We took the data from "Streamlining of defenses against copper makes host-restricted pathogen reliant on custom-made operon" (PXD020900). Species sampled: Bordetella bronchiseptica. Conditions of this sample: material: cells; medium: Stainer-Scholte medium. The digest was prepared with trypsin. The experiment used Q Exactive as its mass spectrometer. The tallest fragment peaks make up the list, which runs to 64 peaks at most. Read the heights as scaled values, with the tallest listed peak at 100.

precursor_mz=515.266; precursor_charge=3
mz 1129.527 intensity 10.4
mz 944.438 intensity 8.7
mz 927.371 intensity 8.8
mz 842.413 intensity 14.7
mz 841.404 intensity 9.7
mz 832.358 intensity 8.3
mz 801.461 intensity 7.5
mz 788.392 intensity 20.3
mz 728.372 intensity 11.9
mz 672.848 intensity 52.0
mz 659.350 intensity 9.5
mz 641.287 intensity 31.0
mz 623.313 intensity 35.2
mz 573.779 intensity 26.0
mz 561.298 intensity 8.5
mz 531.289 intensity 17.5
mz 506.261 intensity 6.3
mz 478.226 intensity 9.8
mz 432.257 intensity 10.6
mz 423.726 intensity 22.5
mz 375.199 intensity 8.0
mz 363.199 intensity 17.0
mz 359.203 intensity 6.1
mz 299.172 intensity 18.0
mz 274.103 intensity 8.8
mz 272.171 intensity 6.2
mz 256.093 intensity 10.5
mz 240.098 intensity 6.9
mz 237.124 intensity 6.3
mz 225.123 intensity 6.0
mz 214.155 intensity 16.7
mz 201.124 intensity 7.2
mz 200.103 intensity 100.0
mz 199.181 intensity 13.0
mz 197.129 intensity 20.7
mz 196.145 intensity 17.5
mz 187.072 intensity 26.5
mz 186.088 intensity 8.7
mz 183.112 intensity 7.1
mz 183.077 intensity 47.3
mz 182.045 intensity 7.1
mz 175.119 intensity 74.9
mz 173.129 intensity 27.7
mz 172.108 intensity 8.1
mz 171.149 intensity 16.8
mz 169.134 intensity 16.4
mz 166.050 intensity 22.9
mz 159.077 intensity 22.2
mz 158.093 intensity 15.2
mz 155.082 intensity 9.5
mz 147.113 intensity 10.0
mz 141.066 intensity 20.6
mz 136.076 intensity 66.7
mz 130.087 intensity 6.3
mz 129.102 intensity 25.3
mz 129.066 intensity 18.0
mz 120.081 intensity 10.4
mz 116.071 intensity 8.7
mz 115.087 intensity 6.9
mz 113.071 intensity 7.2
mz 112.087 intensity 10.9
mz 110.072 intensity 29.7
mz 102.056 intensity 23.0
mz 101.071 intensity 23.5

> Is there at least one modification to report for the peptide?
No, none to report.

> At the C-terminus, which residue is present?
Arginine (R).

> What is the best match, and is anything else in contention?
1. AQVVGQDERESGLR | 99%

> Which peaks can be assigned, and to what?
101.071 = imm. Q, 102.056 = imm. E, 112.087 = imm. R-NH3, 158.093 = y1-NH3, 172.108 = a2, 175.119 = y1, 183.077 = b2-NH3, 200.103 = b2, 299.172 = b3, 359.203 = y6 2+, 423.726 = y7 2+, 432.257 = y4, 561.298 = y5, 573.779 = y10 2+, 623.313 = y11 2+, 672.848 = y12 2+, 944.438 = y8-NH3, 1129.527 = y10-NH3
Another precursor seems to contribute: GESIYDTSR (2+), giving 187.072 = b2, 274.103 = b3, 363.199 = y3, 478.226 = y4, 641.287 = y5, 841.404 = y7